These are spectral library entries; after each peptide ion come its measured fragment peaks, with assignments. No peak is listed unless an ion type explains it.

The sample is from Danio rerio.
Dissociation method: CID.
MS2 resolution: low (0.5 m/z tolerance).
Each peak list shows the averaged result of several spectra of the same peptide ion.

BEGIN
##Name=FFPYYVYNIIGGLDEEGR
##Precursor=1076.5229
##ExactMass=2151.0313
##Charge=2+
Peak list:
490.40 (11%) y4
605.40 (16%) y5
606.40 (7%) y5 13C
775.40 (54%) y7
776.40 (18%) y7 13C
817.40 (11%) b6
832.40 (100%) y8
833.60 (34%) y8 13C
928.60 (21%) y9-NH3
929.60 (21%) y16 2+
945.60 (37%) y9
946.60 (14%) y9 13C
980.60 (11%) b7
1058.60 (6%) y10
1172.60 (19%) y11
1173.60 (12%) y11 13C
1190.60 (13%) b9-NH3
1191.60 (8%) b9-NH3 13C
1207.60 (15%) b9
1208.60 (7%) b9 13C
1303.80 (14%) b10-NH3
1304.80 (12%) b10-NH3 13C
1320.80 (21%) b10
1335.80 (23%) y12
1336.80 (11%) y12 13C
1360.60 (11%) b11-NH3
1530.80 (7%) b13-NH3
1547.80 (10%) b13
1548.80 (10%) b13 13C
1598.00 (9%) y14
END
Match confidence: 99%

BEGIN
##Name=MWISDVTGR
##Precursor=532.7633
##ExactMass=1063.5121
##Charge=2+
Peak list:
232.00 (4%) y2
290.00 (13%) a2
317.80 (52%) b2 or y6 2+
333.00 (9%) y3
431.00 (21%) b3
518.20 (3%) b4
547.00 (10%) y5
548.00 (3%) y5 13C
617.20 (2%) y6-NH3
633.20 (5%) b5
634.20 (72%) y6
729.20 (4%) y7-H2O
732.20 (5%) b6
747.20 (100%) y7
748.20 (36%) y7 13C
833.20 (2%) b7
933.20 (9%) y8
END
Match confidence: 99%

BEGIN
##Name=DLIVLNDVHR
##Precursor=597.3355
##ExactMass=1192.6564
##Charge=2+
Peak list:
175.00 (12%) y1
201.00 (30%) a2
229.00 (25%) b2
312.20 (14%) y2
342.20 (44%) b3
411.40 (23%) y3
441.40 (35%) b4
442.20 (13%) b4 13C
483.40 (41%) y8 2+
526.40 (24%) y4
588.80 (37%) precursor-H2O 2+
640.40 (81%) y5
641.40 (44%) y5 13C
651.40 (8%) b6-NH3
753.40 (100%) y6
754.40 (49%) y6 13C
783.40 (12%) b7
852.60 (81%) y7
853.60 (44%) y7 13C
965.60 (21%) y8
1019.60 (17%) b9
END
Match confidence: 99%

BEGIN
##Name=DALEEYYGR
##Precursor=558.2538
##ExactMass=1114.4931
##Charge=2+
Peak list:
232.20 (17%) y2
272.20 (12%) a3
300.20 (26%) b3
378.20 (7%) y3-NH3
411.20 (9%) b4-H2O
429.20 (24%) b4
465.40 (32%) y7 2+
549.40 (29%) precursor-H2O 2+
687.40 (100%) y5
688.40 (42%) y5 13C
816.40 (84%) y6
817.40 (33%) y6 13C
884.40 (24%) b7
929.40 (17%) y7
END
Match confidence: 95%

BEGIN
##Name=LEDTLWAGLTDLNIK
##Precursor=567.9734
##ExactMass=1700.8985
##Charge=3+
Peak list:
374.20 (5%) y3
428.20 (9%) y8-H2O 2+
500.20 (13%) b9 2+
550.80 (13%) b10 2+
562.00 (100%) precursor-H2O 3+
602.40 (16%) y5
603.40 (6%) y5 13C
703.40 (22%) y6
704.40 (7%) y6 13C
721.40 (9%) y13-H2O 2+
730.80 (15%) y13 2+
758.40 (8%) b6
759.40 (4%) b6 13C
829.40 (4%) b7
830.40 (2%) b7 13C
873.60 (4%) y8
886.40 (7%) b8
887.40 (4%) b8 13C
999.60 (3%) b9
END
Match confidence: 99%